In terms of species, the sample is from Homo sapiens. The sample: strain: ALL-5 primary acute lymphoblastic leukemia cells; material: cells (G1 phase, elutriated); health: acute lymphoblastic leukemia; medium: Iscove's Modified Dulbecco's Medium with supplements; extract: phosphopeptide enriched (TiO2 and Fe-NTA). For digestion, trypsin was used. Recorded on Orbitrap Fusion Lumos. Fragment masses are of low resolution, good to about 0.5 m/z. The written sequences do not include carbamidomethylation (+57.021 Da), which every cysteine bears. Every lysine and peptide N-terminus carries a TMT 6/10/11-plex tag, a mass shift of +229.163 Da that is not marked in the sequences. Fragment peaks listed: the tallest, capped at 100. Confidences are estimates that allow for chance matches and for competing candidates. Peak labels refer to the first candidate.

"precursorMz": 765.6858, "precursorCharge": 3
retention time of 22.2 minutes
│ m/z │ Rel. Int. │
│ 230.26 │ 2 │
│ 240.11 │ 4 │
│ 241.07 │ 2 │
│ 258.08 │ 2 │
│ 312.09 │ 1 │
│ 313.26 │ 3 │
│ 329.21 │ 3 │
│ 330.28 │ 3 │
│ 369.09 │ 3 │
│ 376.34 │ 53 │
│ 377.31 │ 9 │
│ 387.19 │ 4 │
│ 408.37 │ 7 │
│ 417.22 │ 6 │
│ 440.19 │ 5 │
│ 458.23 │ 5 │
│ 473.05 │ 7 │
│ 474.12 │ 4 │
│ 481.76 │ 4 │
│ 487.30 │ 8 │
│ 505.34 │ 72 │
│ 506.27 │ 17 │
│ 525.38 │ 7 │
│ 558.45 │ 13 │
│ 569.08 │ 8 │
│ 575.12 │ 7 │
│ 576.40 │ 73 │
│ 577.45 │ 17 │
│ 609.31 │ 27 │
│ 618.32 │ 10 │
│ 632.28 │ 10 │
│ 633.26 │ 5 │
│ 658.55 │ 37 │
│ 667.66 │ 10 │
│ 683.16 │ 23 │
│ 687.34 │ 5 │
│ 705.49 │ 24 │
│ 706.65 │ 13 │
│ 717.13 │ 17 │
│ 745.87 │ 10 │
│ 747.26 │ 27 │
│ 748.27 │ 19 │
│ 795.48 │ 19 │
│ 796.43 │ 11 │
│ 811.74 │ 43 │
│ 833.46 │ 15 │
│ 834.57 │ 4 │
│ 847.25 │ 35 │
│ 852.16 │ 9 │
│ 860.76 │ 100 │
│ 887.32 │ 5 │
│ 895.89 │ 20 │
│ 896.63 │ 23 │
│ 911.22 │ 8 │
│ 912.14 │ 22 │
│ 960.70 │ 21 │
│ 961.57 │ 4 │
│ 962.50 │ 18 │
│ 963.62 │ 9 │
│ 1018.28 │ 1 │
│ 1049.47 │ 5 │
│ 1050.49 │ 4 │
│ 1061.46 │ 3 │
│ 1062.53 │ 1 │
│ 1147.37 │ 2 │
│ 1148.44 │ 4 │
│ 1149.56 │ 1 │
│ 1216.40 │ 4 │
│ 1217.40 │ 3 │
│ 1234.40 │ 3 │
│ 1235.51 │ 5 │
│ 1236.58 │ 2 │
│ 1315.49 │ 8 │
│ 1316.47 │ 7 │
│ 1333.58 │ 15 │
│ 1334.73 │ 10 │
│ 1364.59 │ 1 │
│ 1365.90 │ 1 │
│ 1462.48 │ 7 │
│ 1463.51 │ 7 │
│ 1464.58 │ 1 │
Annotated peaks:
mz,ion
376.34,y(1)
377.31,y(1) M+1
417.22,y(5)^2
481.76,y(6)^2
487.30,y(2)-H2O
505.34,y(2)
506.27,y(2) M+1
525.38,b(8)-H3PO4^2
558.45,y(3)-H2O
569.08,b(9)-H3PO4^2
575.12,y(8)^2
576.40,y(3)
577.45,y(3) M+1
632.28,b(4)
633.26,b(4) M+1
658.55,b(10)-H2O^2
667.66,b(10)^2
683.16,b(11)-H3PO4^2
687.34,y(4)-H2O
705.49,y(4)
706.65,y(4) M+1
747.26,b(12)-H3PO4^2
795.48,b(5)
796.43,b(5) M+1
811.74,b(13)-H3PO4^2
833.46,y(5)
834.57,y(5) M+1
847.25,b(14)-H3PO4^2
860.76,b(13)^2
895.89,b(14)^2
960.70,b(15)^2
962.50,y(6)
963.62,y(6) M+1
1049.47,b(8)-H3PO4
1050.49,b(8)-H3PO4 M+1
1061.46,y(7)
1062.53,y(7) M+1
1147.37,b(8)
1234.40,b(9)
1235.51,b(10)-H3PO4
1236.58,b(10)-H3PO4 M+1
1315.49,b(10)-H2O
1316.47,b(10)-H2O M+1
1333.58,b(10)
1334.73,b(10) M+1
1364.59,b(11)-H3PO4
1462.48,b(11)
1463.51,b(11) M+1
Call: EDSAYGS(ph)QSVEQEAEK
Conf.: 95%
Alternative assignments: none in contention
Mods: phosphorylation on S7
Calculated monoisotopic mass: 2294.0357 Da
Share of listed intensity explained: 79%
Bonds covered: 10 of 15
Source protein: Nuclear factor NF-kappa-B p100 subunit (NFKB2, Q00653)
Neutral mass: 2294.036 Da